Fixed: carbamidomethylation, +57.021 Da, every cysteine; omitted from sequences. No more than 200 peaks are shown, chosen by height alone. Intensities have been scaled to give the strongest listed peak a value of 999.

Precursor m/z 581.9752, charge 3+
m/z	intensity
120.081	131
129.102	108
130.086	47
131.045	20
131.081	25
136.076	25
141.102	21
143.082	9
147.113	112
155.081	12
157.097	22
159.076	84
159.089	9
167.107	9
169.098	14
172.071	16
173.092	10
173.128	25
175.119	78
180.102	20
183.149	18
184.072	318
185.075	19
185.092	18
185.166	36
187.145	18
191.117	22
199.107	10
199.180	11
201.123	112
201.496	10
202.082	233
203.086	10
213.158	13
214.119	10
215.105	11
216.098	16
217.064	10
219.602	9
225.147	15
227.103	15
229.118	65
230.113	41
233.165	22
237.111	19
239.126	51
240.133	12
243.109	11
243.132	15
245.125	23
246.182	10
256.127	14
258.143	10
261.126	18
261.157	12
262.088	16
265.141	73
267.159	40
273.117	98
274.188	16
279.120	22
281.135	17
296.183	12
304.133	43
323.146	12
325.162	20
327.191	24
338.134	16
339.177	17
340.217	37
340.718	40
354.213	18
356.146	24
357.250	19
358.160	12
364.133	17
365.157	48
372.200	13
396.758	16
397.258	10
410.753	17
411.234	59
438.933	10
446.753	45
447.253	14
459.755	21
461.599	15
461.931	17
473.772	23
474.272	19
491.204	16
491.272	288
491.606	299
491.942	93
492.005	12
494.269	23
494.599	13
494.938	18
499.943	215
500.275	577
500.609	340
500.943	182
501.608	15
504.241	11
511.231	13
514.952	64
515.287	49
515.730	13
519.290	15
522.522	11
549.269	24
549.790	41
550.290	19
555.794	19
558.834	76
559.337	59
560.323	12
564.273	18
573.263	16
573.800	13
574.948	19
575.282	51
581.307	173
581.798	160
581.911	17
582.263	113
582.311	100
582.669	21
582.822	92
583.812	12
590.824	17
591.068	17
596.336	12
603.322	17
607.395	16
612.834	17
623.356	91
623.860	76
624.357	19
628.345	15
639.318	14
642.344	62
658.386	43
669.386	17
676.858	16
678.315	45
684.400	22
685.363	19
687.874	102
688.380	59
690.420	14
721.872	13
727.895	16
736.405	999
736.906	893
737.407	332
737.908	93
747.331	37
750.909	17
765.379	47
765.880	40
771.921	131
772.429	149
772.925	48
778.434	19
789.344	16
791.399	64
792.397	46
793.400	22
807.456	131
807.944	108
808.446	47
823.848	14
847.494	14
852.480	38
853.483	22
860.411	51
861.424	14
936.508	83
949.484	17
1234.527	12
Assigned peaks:
b1: 131.05
y1: 175.12
b2-H2O: 184.07
b2-H2O isotope: 185.08
b2: 202.08
b2 isotope: 203.09
int AAP: 240.13
a3: 245.13
b3: 273.12
y2: 274.19
int PEE-H2O: 338.13
int PEE: 356.15
y12+++: 491.27
y12+++ isotope: 491.61
y12+++ 2nd isotope: 491.94
y13+++: 514.95
y13+++ isotope: 515.29
y9++: 558.83
y9++ isotope: 559.34
y10++: 623.36
y10++ isotope: 623.86
y10++ 2nd isotope: 624.36
y11++: 687.87
y11++ isotope: 688.38
y12-NH3++: 727.90
y12++: 736.41
y12++ isotope: 736.91
y12++ 2nd isotope: 737.41
y12++ 3rd isotope: 737.91
y13++: 771.92
y13++ isotope: 772.43
y13++ 2nd isotope: 772.93
Plausible peptides: {"[Carbamyl]-SAAPEEPERLPLHVR": "99%"}
Chemical formula: C75H122N24O24 | Calculated monoisotopic mass: 1742.9064 Da | Share of listed intensity explained: 46% | Source protein: SH3 and multiple ankyrin repeat domains protein 1 (SHANK1, Q9Y566) | Protein positions: 1479-1493 | Organism: Homo sapiens | Stretches of unproven order: P7-H13

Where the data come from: The material is from Homo sapiens. The sample: strain: U2OS; treatment: untreated; time: 0 h; extract: His10-SUMO-2 conjugate purification (denaturing). Cleavage enzyme: trypsin. Acquired with HCD fragmentation.